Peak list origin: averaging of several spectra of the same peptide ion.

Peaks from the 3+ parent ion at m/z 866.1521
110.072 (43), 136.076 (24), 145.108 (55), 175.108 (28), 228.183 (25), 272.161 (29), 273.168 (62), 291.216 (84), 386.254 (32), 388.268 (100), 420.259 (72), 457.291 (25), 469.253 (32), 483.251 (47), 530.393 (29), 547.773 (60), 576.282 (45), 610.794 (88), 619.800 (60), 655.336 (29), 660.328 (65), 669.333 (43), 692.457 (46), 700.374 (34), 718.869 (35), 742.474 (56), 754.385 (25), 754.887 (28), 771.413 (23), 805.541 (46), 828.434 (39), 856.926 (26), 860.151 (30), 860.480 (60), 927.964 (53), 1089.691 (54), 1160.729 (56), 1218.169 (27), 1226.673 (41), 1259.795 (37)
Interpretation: (+144.10)-QIAENAGHEGSVVAGNILK(+144.10)EK(+144.10)
ID confidence: secure, 99%
Chemical formula: C104[13C]9H190N31[15N]3O35
Theoretical neutral mass: 2595.4346 Da
Intensity explained: 72%
Stretches of unproven order: E4-N5, G15-I17
Ion assignments:
110.072 43 imm(H)
136.076 24 ?
145.108 55 cleaved tag
175.108 28 ?
228.183 25 ?
272.161 29 ?
273.168 62 b(1)
291.216 84 y(1)
386.254 32 b(2)
388.268 100 ?
420.259 72 y(2)
457.291 25 b(3)
469.253 32 ?
483.251 47 b(8) 2+
530.393 29 ?
547.773 60 b(9) 2+
576.282 45 b(10) 2+
610.794 88 b(11)-H2O 2+
619.800 60 b(11) 2+
655.336 29 ?
660.328 65 b(12)-H2O 2+
669.333 43 b(12) 2+
692.457 46 y(3)
700.374 34 b(5)
718.869 35 b(13) 2+
742.474 56 ?
754.385 25 b(14) 2+
754.887 28 b(14) 2+ 13C
771.413 23 b(6)
805.541 46 y(4)
828.434 39 b(7)
856.926 26 ?
860.151 30 prec-H2O 3+
860.480 60 prec-NH3 3+
927.964 53 ?
1089.691 54 y(7)
1160.729 56 y(8)
1218.169 27 ?
1226.673 41 ?
1259.795 37 y(9)

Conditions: Material from Plasmodium falciparum was analysed. Fragmentation type: HCD.